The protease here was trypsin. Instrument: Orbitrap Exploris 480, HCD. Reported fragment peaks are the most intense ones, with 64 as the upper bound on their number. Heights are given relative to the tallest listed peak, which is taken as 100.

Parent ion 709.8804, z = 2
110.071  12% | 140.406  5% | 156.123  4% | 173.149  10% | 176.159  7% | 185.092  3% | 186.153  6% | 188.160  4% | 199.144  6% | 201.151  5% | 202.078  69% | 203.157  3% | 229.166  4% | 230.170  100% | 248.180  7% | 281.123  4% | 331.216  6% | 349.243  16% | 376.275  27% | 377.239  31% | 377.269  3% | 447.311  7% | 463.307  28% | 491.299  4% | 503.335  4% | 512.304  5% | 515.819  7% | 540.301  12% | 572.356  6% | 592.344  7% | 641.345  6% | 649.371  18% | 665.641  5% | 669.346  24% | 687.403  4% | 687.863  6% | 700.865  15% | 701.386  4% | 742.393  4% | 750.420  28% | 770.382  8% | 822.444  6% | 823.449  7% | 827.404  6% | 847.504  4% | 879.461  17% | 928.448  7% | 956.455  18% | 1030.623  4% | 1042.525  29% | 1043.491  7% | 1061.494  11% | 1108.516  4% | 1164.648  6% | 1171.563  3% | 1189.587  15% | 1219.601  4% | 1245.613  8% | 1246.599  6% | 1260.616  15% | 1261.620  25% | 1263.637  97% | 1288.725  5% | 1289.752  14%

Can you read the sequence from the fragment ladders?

Precursor m/z 709.8804, charge 2+, neutral mass 1417.746 Da.

With water plus a proton (19.018) as the starting point, the y ladder from the C-terminus reads:
y1 376.275: +357.257 = K(+229.16)
y2 463.307: +87.032 = S
y3 592.344: +129.037 = E
y4 649.371: +57.027 = G
y5 750.420: +101.049 = T
y6 879.461: +129.041 = E
y7 1042.525: +163.064 = Y
From the last y ion up to MH+: 376.23 = F with the terminal +229.16

b series, N-terminal residue first, counted from a proton (1.007):
b1 377.239: +376.232 = F with the terminal +229.16
b2 540.301: +163.062 = Y
b3 669.346: +129.045 = E
b? 956.455: +287.109 = a gap that fits T + W (order open)
b? 1043.491: +87.036 = S
From the final b ion to the full peptide (MH+, water subtracted): 357.25 = K(+229.16)

The peptide that matches is [+229.1629]-FYETGESK[+229.1629], with a calculated mass of 1417.749 Da.

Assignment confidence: 99%
Ion assignments: 376.28 = y1, 463.31 = y2, 592.34 = y3, 649.37 = y4, 750.42 = y5, 879.46 = y6, 1042.53 = y7, 377.24 = b1, 540.30 = b2, 669.35 = b3, 956.46 = b6, 1043.49 = b7, 349.24 = a1, 512.30 = a2, 641.35 = a3, 230.17 = tag ion